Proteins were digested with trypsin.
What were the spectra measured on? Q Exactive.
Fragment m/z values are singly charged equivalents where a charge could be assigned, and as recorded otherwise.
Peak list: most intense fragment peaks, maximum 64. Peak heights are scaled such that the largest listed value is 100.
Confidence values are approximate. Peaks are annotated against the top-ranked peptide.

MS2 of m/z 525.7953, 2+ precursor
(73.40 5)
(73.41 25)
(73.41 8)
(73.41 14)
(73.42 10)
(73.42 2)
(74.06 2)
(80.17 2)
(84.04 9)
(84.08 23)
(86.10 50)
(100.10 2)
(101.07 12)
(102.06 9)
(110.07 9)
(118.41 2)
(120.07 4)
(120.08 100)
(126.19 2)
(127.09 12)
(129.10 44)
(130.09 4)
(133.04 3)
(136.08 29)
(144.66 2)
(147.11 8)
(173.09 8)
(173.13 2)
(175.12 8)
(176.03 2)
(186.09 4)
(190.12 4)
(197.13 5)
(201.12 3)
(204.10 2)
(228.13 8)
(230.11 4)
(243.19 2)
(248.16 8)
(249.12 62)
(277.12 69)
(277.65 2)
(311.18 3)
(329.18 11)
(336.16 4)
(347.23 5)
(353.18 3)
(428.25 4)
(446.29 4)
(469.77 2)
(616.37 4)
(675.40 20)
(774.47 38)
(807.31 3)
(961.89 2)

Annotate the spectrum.
y1 +K (147.11); y2 +T (248.16); y3 +V (347.23); y4 +V (446.29); y6 +TQ (675.40); y7 +V (774.47); b2 +FE (277.12); y1-18 (129.10); y1-17 (130.09); a2 (249.12); internal VT-28 (173.13); internal VT (201.12); internal QV (228.13); internal TQ (230.11); internal VTQ (329.18); internal VTQV (428.25); Imm-T (74.06); Imm-E-18 (84.04); Imm-K-17 (84.08); Imm-Q (101.07); Imm-E (102.06); Imm-F (120.08)

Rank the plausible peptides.
FEVTQVVTK (confidence 99%)

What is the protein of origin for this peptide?
Ribonucleoside-diphosphate reductase (NEMVEDRAFT_v1g158066, A7RFW8), residues 480 to 488.

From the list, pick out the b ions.
b2.

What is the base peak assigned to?
m/z 120.08 is Imm-F: the immonium ion of phenylalanine.

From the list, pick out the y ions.
y1, y2, y3, y4, y6 and y7.